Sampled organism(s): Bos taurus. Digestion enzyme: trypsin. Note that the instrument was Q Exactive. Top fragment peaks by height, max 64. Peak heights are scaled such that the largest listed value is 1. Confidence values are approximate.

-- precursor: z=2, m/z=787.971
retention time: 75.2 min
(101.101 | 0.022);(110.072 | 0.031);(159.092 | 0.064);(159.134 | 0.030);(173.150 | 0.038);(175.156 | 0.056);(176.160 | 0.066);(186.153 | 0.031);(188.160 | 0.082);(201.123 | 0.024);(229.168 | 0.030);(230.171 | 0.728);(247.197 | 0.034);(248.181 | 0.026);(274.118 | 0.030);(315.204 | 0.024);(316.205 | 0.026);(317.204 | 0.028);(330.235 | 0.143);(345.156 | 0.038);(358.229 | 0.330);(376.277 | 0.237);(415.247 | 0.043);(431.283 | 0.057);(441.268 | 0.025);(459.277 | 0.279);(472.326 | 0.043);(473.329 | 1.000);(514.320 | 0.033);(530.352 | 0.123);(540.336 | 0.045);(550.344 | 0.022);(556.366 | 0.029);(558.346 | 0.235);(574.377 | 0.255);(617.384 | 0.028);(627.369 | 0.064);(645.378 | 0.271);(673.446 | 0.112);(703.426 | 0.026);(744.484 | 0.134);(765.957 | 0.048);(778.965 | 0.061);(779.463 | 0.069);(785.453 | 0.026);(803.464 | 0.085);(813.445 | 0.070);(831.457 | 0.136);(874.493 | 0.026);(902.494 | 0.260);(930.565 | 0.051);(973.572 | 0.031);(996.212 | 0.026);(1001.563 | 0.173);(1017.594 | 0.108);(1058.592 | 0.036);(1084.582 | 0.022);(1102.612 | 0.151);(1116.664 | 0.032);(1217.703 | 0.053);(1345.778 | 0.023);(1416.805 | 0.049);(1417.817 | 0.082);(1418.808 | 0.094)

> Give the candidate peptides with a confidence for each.
(+229.16)-QTVSWAVTPK(+229.16)
Match confidence: 0.99

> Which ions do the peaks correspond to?
159.09 = immonium W | 201.12 = int(TV) | 230.17 = cleaved tag | 274.12 = int(SW) | 330.24 = a1 | 345.16 = int(SWA) | 358.23 = b1 | 376.28 = y1 | 431.28 = a2 | 441.27 = b2-H2O | 459.28 = b2 | 473.33 = y2 | 530.35 = a3 | 540.34 = b3-H2O | 556.37 = y3-H2O | 558.35 = b3 | 574.38 = y3 | 617.38 = a4 | 627.37 = b4-H2O | 645.38 = b4 | 673.45 = y4 | 744.48 = y5 | 778.97 = parent-H2O(2+) | 779.46 = parent-NH3(2+) | 803.46 = a5 | 813.45 = b5-H2O | 831.46 = b5 | 902.49 = b6 | 930.57 = y6 | 973.57 = a7 | 1001.56 = b7 | 1017.59 = y7 | 1102.61 = b8 | 1116.66 = y8 | 1217.70 = y9